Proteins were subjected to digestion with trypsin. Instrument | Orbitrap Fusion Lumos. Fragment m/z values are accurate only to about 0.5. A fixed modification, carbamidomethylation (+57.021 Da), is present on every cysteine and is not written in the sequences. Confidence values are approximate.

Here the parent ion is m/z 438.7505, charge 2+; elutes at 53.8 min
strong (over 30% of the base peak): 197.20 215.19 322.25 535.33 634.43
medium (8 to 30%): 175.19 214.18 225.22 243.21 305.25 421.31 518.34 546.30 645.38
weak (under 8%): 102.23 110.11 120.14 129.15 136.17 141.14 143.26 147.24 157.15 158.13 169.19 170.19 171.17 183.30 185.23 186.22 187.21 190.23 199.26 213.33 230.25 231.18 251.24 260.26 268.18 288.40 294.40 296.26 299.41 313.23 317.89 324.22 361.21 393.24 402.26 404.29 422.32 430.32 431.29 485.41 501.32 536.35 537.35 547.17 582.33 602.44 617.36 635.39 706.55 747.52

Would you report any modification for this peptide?
Modifications to report: none.

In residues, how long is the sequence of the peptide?
Its length is 7 residues.

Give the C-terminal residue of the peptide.
R, arginine.

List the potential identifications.
ELVNVFR
Estimated probability: 0.99

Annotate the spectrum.
120.14,imm F
157.15,y1-H2O
158.13,y1-NH3
175.19,y1
215.19,a2
225.22,b2-H2O
243.21,b2
268.18,y4^2
305.25,y2-NH3
322.25,y2
324.22,b3-H2O
404.29,y3-NH3
421.31,y3
422.32,y3 M+1
518.34,y4-NH3
535.33,y4
536.35,y4 M+1
617.36,y5-NH3
634.43,y5
635.39,y5 M+1
747.52,y6